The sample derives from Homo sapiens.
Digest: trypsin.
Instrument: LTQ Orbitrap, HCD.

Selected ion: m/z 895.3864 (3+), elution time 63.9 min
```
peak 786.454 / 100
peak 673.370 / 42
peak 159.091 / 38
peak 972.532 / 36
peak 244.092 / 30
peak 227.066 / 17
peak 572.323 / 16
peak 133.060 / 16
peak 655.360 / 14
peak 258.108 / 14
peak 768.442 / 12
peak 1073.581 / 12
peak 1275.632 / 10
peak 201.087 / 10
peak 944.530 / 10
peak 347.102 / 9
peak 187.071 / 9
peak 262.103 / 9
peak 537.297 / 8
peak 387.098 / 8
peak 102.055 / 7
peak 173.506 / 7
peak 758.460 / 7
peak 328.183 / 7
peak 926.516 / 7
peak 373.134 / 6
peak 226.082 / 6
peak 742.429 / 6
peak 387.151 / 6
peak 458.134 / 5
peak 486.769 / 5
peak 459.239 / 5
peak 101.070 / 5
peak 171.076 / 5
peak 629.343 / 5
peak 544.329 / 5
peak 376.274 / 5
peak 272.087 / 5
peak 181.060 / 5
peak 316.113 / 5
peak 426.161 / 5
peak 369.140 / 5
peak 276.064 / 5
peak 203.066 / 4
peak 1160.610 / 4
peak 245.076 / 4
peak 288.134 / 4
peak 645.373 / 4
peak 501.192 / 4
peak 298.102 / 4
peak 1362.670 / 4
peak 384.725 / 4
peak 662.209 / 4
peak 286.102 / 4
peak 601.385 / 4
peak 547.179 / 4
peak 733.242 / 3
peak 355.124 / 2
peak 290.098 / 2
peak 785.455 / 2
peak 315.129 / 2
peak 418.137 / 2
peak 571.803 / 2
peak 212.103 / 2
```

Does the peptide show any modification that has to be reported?
Yep: a TMT 6/10/11-plex tag on the N-terminus and carbamidomethylation on C15.

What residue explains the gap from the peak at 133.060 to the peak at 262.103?
The step is 129.043; glutamate (E) has residue mass 129.043 and matches it.

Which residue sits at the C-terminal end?
The residue is asparagine (N).

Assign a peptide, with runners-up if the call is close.
(tmt)-DNLTLWTSDSAGEEC(cam)DAAEGAEN
Certainty: firm, 99%
Other possibilities: none

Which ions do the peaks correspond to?
immonium E: 102.055
y1: 133.060
immonium W: 159.091
internal GE: 187.071
internal AE: 201.087
internal SD: 203.066
y2-18: 244.092
y2-17: 245.076
internal AGE: 258.108
y2: 262.103
internal SDS-18: 272.087
internal C(cam)D: 276.064
internal WT: 288.134
internal SDS: 290.098
y3-18: 315.129
y3-17: 316.113
internal C(cam)DA: 347.102
y4-17: 373.134
internal AGEE: 387.151
internal C(cam)DAA: 418.137
b2: 459.239
y5-18: 501.192
a3: 544.329
b3: 572.323
a4: 645.373
b4-18: 655.360
b4: 673.370
a5: 758.460
b5-18: 768.442
b5: 786.454
b6: 972.532
b7: 1073.581
b8: 1160.610
b9: 1275.632
b10: 1362.670

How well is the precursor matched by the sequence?
The calculated m/z is 895.3871, so the error is -0.8 ppm.

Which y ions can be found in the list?
y1 and y2.